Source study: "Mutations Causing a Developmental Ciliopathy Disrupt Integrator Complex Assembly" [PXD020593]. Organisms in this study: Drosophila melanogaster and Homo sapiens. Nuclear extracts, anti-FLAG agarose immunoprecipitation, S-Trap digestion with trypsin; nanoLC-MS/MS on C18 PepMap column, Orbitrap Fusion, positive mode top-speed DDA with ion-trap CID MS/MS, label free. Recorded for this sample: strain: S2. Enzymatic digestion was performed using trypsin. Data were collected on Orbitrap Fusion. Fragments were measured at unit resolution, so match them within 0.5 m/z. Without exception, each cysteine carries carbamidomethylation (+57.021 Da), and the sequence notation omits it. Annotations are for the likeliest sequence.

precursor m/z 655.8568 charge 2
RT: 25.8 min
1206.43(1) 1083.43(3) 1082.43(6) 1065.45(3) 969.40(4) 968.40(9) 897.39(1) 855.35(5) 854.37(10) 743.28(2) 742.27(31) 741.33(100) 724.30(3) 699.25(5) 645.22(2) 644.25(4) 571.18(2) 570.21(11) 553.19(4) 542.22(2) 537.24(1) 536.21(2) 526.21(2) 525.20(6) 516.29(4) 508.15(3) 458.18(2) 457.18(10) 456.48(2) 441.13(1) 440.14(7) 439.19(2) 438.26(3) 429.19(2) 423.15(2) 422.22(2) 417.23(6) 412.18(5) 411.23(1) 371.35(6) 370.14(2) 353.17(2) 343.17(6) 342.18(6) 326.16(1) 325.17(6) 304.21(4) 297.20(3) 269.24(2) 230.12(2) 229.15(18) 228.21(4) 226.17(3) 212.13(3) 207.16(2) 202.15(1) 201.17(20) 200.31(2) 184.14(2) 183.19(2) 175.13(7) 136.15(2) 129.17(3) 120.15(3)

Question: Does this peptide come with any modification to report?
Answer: No reportable modification.

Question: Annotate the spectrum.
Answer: y1 = 175.13, y2 = 304.21, y3 = 417.23, y4 = 516.29, y5 = 644.25, y6 = 741.33, y6++ = 371.35, y7 = 854.37, y8 = 968.40, y9 = 1082.43, b2 = 229.15, b4 = 457.18, b5 = 570.21, y6-NH3 = 724.30, y9-NH3 = 1065.45, b3-H2O = 325.17, b4-NH3 = 440.14, b5-NH3 = 553.19, a2 = 201.17, a4 = 429.19, b4-NH3 M+1 = 441.13, b4 M+1 = 458.18, b5 M+1 = 571.18, y5 M+1 = 645.22, y6 M+1 = 742.27, y7 M+1 = 855.35, y8 M+1 = 969.40, y9 M+1 = 1083.43

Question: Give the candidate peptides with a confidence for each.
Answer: DLNNLPQVLER, 0.99

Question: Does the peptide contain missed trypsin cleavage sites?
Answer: It has none.

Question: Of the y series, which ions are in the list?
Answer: y1, y2, y3, y4, y5, y6, y7, y8 and y9.

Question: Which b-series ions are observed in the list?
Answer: b2, b4 and b5.

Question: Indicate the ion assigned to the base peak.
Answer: m/z 741.33 corresponds to y6, i.e. the last 6 residues (PQVLER), charge 1+.